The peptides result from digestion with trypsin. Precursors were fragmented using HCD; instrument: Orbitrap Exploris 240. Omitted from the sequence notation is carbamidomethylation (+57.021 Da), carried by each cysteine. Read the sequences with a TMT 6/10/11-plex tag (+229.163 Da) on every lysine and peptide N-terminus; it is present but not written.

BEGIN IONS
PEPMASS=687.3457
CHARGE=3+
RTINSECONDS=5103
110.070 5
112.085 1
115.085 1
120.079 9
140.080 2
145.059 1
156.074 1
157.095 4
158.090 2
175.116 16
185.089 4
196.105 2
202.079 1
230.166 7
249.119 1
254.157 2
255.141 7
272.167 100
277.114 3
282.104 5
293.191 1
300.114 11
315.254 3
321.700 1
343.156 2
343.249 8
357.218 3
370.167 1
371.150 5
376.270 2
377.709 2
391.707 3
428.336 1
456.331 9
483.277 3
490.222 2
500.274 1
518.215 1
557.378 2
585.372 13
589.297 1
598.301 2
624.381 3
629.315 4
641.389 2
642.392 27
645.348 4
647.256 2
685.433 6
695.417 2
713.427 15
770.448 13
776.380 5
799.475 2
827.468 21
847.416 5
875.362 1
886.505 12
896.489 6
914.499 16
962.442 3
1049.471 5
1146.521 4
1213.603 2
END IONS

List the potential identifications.
#1 LLEGAGGSPSDAFEIDPR: 99%

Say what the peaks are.
272.167 = y2, 642.392 = b4, 827.468 = b7, 914.499 = b8, 175.116 = y1, 713.427 = b5, 585.372 = b3, 770.448 = b6, 886.505 = a8, 300.114 = PSD internal, 120.079 = imm(F), 456.331 = b2, 343.249 = b1, 255.141 = y2-NH3, 230.166 = cleaved tag, 685.433 = a5, 896.489 = b8-H2O, 282.104 = PSD-H2O internal, 847.416 = y7, 371.150 = PSDA internal, 1049.471 = y9, 776.380 = y6, 157.095 = SP-CO internal, 1146.521 = y10, 185.089 = SP internal, 629.315 = y5, 962.442 = y8, 315.254 = a1, 624.381 = b4-H2O, 277.114 = FE internal, 254.157 = y2-H2O, 1213.603 = b11, 695.417 = b5-H2O, 158.090 = y1-NH3, 799.475 = a7, 647.256 = PSDAFE internal, 557.378 = a3, 145.059 = GS internal, 370.167 = y3-NH3, 202.079 = GGS internal, 112.085 = imm(R-NH3), 428.336 = a2, 249.119 = FE-CO internal, 500.274 = y4, 518.215 = PSDAF internal

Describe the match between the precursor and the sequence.
The m/z calculates to 687.3548, so the error is -13.2 ppm.

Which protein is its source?
Cadherin EGF LAG seven-pass G-type receptor 2 (Celsr2, Q9R0M0), residues 328 to 345.

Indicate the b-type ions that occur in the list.
b1, b2, b3, b4, b5, b6, b7, b8 and b11.